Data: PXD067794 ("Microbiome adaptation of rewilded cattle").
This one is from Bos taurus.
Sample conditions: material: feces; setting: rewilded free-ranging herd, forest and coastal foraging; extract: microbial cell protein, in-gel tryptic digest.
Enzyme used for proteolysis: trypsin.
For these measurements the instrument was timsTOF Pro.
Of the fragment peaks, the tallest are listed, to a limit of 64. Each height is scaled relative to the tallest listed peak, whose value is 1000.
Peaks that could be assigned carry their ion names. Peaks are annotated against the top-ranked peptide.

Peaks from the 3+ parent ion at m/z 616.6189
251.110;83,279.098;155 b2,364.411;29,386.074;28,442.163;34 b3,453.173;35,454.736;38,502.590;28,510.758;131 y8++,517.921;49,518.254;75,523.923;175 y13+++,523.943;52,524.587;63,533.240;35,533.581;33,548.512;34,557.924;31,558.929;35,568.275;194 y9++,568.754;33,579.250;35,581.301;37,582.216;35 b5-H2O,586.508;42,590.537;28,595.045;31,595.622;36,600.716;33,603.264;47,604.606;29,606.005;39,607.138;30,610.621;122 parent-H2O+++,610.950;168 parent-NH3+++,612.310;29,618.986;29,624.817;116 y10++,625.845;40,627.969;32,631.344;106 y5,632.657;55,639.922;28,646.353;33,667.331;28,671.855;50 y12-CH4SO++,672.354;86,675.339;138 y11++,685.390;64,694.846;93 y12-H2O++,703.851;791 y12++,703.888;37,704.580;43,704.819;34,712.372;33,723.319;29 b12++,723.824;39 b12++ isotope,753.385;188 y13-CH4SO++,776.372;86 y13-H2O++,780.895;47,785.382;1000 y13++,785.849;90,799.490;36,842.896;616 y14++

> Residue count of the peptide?
Peptide length = 15 residues.

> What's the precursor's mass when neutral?
The expression (m/z − 1.00728) × 3 evaluates to 1846.835 Da.

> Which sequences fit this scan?
YDYGTLDNM(ox)KEVVER
Confidence: near certain